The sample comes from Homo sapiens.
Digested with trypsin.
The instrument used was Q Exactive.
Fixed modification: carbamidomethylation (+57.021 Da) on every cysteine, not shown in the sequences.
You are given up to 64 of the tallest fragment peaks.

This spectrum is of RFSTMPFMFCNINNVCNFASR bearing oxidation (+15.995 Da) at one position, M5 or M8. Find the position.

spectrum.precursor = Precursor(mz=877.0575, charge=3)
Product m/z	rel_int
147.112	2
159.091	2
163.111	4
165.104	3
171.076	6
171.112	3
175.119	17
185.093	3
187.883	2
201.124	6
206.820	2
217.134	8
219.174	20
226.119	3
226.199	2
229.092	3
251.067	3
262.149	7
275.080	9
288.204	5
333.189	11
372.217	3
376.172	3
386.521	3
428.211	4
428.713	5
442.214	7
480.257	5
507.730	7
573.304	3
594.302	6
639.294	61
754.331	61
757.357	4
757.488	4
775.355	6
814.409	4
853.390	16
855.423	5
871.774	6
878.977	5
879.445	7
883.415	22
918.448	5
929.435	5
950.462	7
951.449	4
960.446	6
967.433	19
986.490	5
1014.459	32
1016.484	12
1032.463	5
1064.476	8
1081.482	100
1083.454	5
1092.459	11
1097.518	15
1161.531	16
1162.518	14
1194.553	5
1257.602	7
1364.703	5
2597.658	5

b7 2+ at 442.214, b5 at 639.294 and b7 at 883.415: consistent with M5, not with M8. The modified site is M5, giving RFSTM(ox)PFMFCNINNVCNFASR.

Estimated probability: 0.99
Labelled peaks:
y1	175.119
int(NN)	229.092
y2	262.149
int(CN)	275.080
y3	333.189
int(PFM)	376.172
b7 2+	442.214
y4	480.257
b8 2+	507.730
y5	594.302
b5	639.294
y6	754.331
y7	853.390
a7	855.423
b7	883.415
b8-CH4SO	950.462
y8	967.433
b8	1014.459
y9-NH3	1064.476
y9	1081.482
b9	1161.531
y10	1194.553